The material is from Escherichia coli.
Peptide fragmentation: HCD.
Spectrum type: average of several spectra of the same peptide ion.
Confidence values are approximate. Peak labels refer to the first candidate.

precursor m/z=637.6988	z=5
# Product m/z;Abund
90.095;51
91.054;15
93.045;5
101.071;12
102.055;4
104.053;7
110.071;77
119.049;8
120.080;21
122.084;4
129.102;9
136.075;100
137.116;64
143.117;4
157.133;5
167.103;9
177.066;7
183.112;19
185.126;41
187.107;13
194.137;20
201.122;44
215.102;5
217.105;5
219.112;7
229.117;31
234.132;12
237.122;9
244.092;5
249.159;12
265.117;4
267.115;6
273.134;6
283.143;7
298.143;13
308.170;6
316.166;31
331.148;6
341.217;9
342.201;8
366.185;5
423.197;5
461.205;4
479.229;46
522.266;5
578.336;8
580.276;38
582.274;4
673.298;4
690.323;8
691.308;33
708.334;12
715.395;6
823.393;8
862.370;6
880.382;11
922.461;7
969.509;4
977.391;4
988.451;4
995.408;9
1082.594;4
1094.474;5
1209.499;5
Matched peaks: 185.126 -> y1; 316.166 -> y2; 479.229 -> y3; 580.276 -> y4; 708.334 -> y5; 880.382 -> y7; 995.408 -> y8; 229.117 -> b2; 342.201 -> b3; 969.509 -> b9; 1082.594 -> b10; 690.323 -> y5-H2O; 691.308 -> y5-NH3; 862.370 -> y7-H2O; 977.391 -> y8-H2O; 201.122 -> a2; 187.107 -> int. VD-CO; 194.137 -> int. GK(+8); 215.102 -> int. VD; 237.122 -> int. TY-CO; 244.092 -> int. DQ; 265.117 -> int. TY; 308.170 -> int. GLH; 423.197 -> int. DGLH; 101.071 -> imm Q; 102.055 -> imm E; 104.053 -> imm M; 110.071 -> imm H; 120.080 -> imm F; 136.075 -> imm Y
Putative IDs:
  LDLYGK(+8)VDGLHYFSDNKSEDGDQTYMR(+10) [very likely]
Mods: a heavy SILAC label on K6 and a heavy SILAC label on R27; Bonds covered: 11 of 26; Stretches of unproven order: L1-D2, Y4-G9, H11-E19, G21-D22